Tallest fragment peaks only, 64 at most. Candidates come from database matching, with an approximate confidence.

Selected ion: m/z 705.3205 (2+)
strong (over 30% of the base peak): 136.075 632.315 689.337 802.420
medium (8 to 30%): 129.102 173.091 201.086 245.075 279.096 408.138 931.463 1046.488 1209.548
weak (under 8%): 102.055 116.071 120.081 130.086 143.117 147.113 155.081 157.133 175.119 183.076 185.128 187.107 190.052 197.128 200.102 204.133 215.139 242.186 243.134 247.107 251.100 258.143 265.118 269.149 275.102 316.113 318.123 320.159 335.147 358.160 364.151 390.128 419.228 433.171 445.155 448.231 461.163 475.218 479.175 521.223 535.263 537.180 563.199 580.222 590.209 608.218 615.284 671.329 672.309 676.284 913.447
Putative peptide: AQ[Deamidated]YDEIGPSIC[Carbamidomethyl]R (confidence 0.98)
PTMs: deamidation on Q2 and carbamidomethylation on C11
Elemental formula: C59H92N16O22S
Calculated monoisotopic mass: 1408.6293 Da
Precursor mass error: -2.0 ppm
Bonds covered: 10 of 11
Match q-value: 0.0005
Protein match: Actin-related protein 3 (arpC, P42528)
Species: Dictyostelium discoideum
Neutral mass: 1408.626 Da
Order not shown by the fragments: A1-Q2
Fragment matches: 175.119 y1 | 335.147 y2 | 448.231 y3 | 535.263 y4 | 632.315 y5 | 689.337 y6 | 802.420 y7 | 931.463 y8 | 1046.488 y9 | 1209.548 y10 | 201.086 b2 | 364.151 b3 | 479.175 b4 | 608.218 b5 | 318.123 y2-NH3 | 615.284 y5-NH3 | 671.329 y6-H2O | 672.309 y6-NH3 | 913.447 y8-H2O | 183.076 b2-H2O | 461.163 b4-H2O | 590.209 b5-H2O | 173.091 a2 | 580.222 a5 | 155.081 internal GP | 215.139 internal EI-CO | 243.134 internal EI | 245.075 internal DE | 251.100 internal YD-CO | 279.096 internal YD | 358.160 internal DEI | 408.138 internal Q[Deamidated]YD | 521.223 internal YDEI | 537.180 internal Q[Deamidated]YDE | 102.055 immonium E | 136.075 immonium Y

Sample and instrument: Species listed for the study: Dictyostelium discoideum and Salmonella enterica subsp. enterica serovar Typhimurium str. 14028S. Recorded for this sample: fraction: gel slice 6. Enzymatic digestion was performed using trypsin. Mass spectrometer: Q Exactive. Fragmentation method: HCD.